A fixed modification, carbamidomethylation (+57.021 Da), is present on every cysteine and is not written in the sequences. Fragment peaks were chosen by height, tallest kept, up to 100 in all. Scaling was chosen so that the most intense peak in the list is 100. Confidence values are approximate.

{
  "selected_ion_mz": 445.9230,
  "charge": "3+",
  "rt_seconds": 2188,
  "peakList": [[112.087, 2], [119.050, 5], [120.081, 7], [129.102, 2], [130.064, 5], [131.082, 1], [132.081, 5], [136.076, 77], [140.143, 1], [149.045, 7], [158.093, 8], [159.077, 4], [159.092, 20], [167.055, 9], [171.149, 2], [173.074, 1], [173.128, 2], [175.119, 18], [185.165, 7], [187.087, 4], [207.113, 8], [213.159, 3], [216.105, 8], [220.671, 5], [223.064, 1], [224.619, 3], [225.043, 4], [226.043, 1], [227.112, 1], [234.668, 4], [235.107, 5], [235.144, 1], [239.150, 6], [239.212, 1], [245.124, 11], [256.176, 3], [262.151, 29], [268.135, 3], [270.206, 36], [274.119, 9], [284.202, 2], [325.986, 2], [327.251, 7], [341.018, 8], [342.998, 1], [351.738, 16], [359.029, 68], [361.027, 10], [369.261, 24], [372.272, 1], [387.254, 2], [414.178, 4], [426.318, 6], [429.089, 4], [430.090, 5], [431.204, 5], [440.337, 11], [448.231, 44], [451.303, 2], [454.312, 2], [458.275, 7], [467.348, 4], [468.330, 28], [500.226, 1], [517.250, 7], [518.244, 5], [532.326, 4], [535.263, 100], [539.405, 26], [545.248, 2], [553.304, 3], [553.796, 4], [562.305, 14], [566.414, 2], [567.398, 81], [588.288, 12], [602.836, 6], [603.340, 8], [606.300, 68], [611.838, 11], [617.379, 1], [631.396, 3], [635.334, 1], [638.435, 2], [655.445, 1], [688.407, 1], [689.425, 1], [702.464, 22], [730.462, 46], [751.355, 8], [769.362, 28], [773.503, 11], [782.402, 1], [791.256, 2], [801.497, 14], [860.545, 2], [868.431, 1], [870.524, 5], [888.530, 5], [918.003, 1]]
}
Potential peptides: {"LVRVVYASWSR": "99%"}
Formula: C62H98N18O15
Monoisotopic mass: 1334.7459 Da
Error: +0.9 ppm
Explained intensity: 74%
Bonds covered: 10 of 10
From protein: Beta-1,3-galactosyl-O-glycosyl-glycoprotein beta-1,6-N-acetylglucosaminyltransferase 3 (GCNT3, O95395)
Position in protein: 192-202
Residues the ladder does not order: none
Peak assignments: immonium R-NH3 (112.087); internal-AS-CO (131.082); immonium Y (136.076); y1-NH3 (158.093); internal-AS (159.077); immonium W (159.092); y1 (175.119); a2 (185.165); internal-YA-CO (207.113); b2 (213.159); y3-NH3 2+ (216.105); y3 2+ (224.619); b4 2+ (234.668); internal-YA (235.107); y2-NH3 (245.124); internal-VR (256.176); y2 (262.151); y4 2+ (268.135); internal-SW (274.119); b5 2+ (284.202); b3 (369.261); y3-NH3 (431.204); a4 (440.337); y3 (448.231); b4-NH3 (451.303); internal-VRVV (454.312); b4 (468.330); y4-H2O (517.250); y4 (535.263); a5 (539.405); y9-H2O 2+ (553.304); y9-NH3 2+ (553.796); y9 2+ (562.305); b5 (567.398); y5-H2O (588.288); y10-H2O 2+ (602.836); y10-H2O 2+ iso1 (603.340); y5 (606.300); y10 2+ (611.838); a6 (702.464); b6 (730.462); y6-H2O (751.355); y6 (769.362); a7 (773.503); b7 (801.497); y7 (868.431); b8-H2O (870.524); b8 (888.530)

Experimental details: This one is from Homo sapiens. enzyme=trypsin. Fragmentation method: HCD.